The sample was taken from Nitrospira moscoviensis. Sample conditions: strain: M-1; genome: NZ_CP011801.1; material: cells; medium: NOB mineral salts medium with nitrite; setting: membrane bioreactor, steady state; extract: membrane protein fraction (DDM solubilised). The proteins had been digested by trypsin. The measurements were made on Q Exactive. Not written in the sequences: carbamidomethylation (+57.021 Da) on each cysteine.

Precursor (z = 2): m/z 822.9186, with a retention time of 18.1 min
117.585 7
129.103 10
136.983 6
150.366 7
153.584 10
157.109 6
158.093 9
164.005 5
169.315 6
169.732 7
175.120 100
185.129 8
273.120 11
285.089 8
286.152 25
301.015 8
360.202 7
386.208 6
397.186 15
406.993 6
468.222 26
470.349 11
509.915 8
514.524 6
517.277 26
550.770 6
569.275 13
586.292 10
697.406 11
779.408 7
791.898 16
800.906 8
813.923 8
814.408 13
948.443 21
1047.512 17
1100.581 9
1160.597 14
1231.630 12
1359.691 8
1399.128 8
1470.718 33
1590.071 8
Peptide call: (+27.99)-TRQALVTSNENLDR
Assignment confidence: 85%
Mods: formylation on the N-terminus; Calculated mass: 1643.8227 Da; Matched intensity: 64%; Bonds covered: 7 of 13; Protein: OmpA-like domain-containing protein (NITMOv2_2507, A0A0K2GD97); Residues: 78-91; Protein's organism: Nitrospira moscoviensis; Residues the ladder does not order: T1-R2, T7-E10, N11-D13
Fragment assignments: 175.120 -> y1; 517.277 -> y4; 948.443 -> y8; 1047.512 -> y9; 1160.597 -> y10; 1231.630 -> y11; 1359.691 -> y12; 286.152 -> b2; 697.406 -> b6; 1470.718 -> b13; 157.109 -> y1-H2O; 158.093 -> y1-NH3; 273.120 -> y2-NH3; 397.186 -> b3-NH3; 468.222 -> b4-NH3; 813.923 -> parent-H2O^2; 814.408 -> parent-NH3^2; 185.129 -> int AL